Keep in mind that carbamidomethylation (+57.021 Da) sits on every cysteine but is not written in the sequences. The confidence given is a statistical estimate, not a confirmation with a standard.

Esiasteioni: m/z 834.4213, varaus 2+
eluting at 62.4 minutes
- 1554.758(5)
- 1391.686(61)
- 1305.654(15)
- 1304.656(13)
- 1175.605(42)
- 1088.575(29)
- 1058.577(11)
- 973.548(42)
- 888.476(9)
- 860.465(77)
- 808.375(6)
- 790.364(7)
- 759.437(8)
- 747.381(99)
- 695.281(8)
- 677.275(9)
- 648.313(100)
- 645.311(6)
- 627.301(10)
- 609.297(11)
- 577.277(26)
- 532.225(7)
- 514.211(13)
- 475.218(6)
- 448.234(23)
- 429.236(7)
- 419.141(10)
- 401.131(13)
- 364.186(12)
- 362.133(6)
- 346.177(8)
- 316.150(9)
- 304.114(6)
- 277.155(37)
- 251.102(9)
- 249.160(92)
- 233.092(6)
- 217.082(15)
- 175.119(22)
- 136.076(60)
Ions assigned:
175.119	y1
448.234	y3
577.277	y4
648.313	y5
747.381	y6
860.465	y7
973.548	y8
1088.575	y9
1175.605	y10
1304.656	y11
1391.686	y12
1554.758	y13
277.155	b2
364.186	b3
695.281	b6
808.375	b7
346.177	b3-H2O
475.218	b4-H2O
677.275	b6-H2O
790.364	b7-H2O
249.160	a2
217.082	int. SE
233.092	int. YS-H2O
251.102	int. YS
304.114	int. SES
316.150	int. SDL
419.141	int. SESD
429.236	int. SDLL
136.076	imm Y
1305.654	y11 13C
What it could be:
#1 IYSESDLLVAECLR (99%)
PTMs: only the fixed ones | Chemical formula: C72H118N18O25S | Mass error: +2.7 ppm | Explained intensity: 90% | Bonds covered: 12 of 13 | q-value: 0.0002 | Taxon: Mycobacterium tuberculosis

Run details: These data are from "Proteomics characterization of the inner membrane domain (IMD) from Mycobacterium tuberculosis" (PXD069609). Sample: Mycobacterium tuberculosis TBR27. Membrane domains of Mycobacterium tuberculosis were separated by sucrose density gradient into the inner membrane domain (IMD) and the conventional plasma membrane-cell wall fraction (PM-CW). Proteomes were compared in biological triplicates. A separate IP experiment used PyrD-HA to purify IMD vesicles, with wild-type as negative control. Recorded for this sample: material: inner membrane domain fraction; medium: Middlebrook 7H9 with OADC. Proteins were digested with trypsin. Source instrument: Q Exactive.